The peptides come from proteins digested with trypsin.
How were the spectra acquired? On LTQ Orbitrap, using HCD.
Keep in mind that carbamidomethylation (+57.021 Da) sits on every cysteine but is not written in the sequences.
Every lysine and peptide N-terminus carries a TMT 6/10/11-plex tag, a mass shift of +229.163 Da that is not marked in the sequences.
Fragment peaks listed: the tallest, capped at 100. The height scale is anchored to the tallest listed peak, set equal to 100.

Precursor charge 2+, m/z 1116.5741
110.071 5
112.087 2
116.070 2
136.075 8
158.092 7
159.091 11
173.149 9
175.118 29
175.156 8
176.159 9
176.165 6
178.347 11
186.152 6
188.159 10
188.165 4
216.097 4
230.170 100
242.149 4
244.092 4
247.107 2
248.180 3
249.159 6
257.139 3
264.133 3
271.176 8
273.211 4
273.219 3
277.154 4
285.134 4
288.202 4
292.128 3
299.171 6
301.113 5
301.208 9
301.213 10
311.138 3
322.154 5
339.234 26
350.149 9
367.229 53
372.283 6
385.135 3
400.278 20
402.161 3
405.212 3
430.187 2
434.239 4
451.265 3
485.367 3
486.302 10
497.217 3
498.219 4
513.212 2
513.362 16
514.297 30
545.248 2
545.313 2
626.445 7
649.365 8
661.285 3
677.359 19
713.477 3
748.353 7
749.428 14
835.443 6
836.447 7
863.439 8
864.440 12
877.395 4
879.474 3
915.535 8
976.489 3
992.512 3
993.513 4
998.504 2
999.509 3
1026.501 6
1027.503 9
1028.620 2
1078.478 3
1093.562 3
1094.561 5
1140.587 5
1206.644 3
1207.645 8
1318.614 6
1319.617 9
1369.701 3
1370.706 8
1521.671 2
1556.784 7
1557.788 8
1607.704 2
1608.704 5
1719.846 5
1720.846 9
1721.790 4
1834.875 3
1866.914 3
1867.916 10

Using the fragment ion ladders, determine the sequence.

Precursor neutral mass is 2231.134 Da (m/z 1116.5741, charge state 2+).

y-ion ladder, read starting at the C-terminus, from H2O plus a proton (19.018):
y1 175.118: +156.100 = R
y2 288.202: +113.084 = L/I
y3 451.265: +163.063 = Y
y 749.428: +298.163 = a stretch of undetermined residues
y 992.512: +243.084 = a gap that could be D + Q, or E + N, or G + W
y 1093.562: +101.050 = T
y 1206.644: +113.082 = L/I
y 1369.701: +163.057 = Y
What is left from the last y ion to MH+: 862.44 = a stretch of undetermined residues

For the b series, read from the N-terminus and start from a proton (1.007):
b1 367.229: +366.222 = H with the terminal +229.16
b2 514.297: +147.068 = F
b3 677.359: +163.062 = Y
b4 863.439: +186.080 = W
b5 1026.501: +163.062 = Y

From these steps alone: HFYWYLT[243.084 Da][298.163 Da]YLR. L is written for L/I.

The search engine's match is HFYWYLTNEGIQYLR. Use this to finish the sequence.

Gap 243.084 -> NE (243.086)
Gap 298.163 -> GIQ (298.164)
Peptide mass: 2231.137 Da (calculated).

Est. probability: 99%
Ion assignments:
- immonium H, 110.071
- immonium R-17, 112.087
- immonium Y, 136.075
- y1-17, 158.092
- immonium W, 159.091
- y1, 175.118
- cleaved tag, 230.170
- y2-17, 271.176
- y2, 288.202
- internal GIQ, 299.171
- internal NEG, 301.113
- a1, 339.234
- b1, 367.229
- internal TNEG, 402.161
- internal IQY, 405.212
- y3-17, 434.239
- y3, 451.265
- a2, 486.302
- internal FYW, 497.217
- internal YWY, 513.212
- b2, 514.297
- a3, 649.365
- b3, 677.359
- y6, 749.428
- a4, 835.443
- b4, 863.439
- y8, 992.512
- y8 isotope, 993.513
- a5, 998.504
- b5, 1026.501
- y9, 1093.562
- y10, 1206.644
- y11, 1369.701